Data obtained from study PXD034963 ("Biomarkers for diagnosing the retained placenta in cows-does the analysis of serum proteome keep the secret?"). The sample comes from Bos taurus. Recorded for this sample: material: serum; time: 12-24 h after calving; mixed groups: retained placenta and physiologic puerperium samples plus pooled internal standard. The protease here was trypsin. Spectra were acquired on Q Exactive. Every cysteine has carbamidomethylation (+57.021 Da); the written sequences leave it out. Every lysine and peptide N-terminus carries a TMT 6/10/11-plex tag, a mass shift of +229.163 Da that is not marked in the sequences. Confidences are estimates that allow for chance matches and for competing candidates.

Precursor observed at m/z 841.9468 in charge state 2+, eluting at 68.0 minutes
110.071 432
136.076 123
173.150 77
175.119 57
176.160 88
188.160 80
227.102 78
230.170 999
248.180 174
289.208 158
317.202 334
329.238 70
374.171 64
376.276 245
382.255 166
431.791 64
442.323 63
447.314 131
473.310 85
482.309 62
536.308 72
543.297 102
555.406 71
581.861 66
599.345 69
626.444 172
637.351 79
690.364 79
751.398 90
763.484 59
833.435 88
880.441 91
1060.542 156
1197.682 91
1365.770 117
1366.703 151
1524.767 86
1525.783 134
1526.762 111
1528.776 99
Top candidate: SPEFLENTCK
Est. probability: 0.99
Formula: C68[13C]8H121N15[15N]2O23S | Calculated monoisotopic mass: 1681.8751 Da | Error: +2.3 ppm | Explained intensity: 46% | Species: Bos taurus | Order taken from the database: P2-E3
Peak annotations:
376.276	y1
536.308	y2
637.351	y3
751.398	y4
880.441	y5
1366.703	y9
317.202	b1
543.297	b3
690.364	b4
289.208	a1
833.435	prec-NH3 2+
374.171	internal PEF
230.170	cleaved tag